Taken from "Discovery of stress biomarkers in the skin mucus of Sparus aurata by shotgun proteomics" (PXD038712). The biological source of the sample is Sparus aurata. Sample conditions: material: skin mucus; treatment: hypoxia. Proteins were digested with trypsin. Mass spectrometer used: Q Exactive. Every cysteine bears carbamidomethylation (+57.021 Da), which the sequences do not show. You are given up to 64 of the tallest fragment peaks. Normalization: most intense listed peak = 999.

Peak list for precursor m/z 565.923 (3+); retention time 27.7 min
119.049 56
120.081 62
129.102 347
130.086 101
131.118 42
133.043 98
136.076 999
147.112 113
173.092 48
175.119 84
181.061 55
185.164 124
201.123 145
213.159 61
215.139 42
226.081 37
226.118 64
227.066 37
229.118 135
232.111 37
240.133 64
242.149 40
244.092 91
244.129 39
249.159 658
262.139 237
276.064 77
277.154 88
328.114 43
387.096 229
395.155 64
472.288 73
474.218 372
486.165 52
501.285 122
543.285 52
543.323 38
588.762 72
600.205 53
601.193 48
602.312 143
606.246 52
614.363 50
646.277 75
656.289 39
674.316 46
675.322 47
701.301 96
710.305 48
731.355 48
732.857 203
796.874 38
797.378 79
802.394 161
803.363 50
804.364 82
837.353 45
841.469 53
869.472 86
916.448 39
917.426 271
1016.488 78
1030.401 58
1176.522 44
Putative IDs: {"YIQDCVDAEKPDDK": 0.99}
Molecular formula: C71H110N18O28S | Calculated monoisotopic mass: 1694.7458 Da | Intensity explained: 61% | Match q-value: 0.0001 | Protein match: Plakophilin 1b (PKP1, A0A671YUV4) | Position in protein: 459-472 | Taxon: Sparus aurata | Observed mass: 1694.747 Da | Order taken from the database: Y1-I2, P11-D12
Fragment annotation: 129.10 (y1-H2O); 130.09 (y1-NH3); 133.04 (imm. C(cam)); 136.08 (imm. Y); 147.11 (y1); 242.15 (internal-IQ); 244.09 (internal-QD); 244.13 (y2-H2O); 249.16 (a2); 262.14 (y2); 276.06 (internal-DC); 277.15 (b2); 328.11 (internal-PDD); 474.22 (y4); 588.76 (y10++); 602.31 (y5); 646.28 (y11++); 701.30 (y12-H2O++); 710.31 (y12++); 731.36 (y6); 802.39 (y7); 917.43 (y8); 1016.49 (y9); 1176.52 (y10)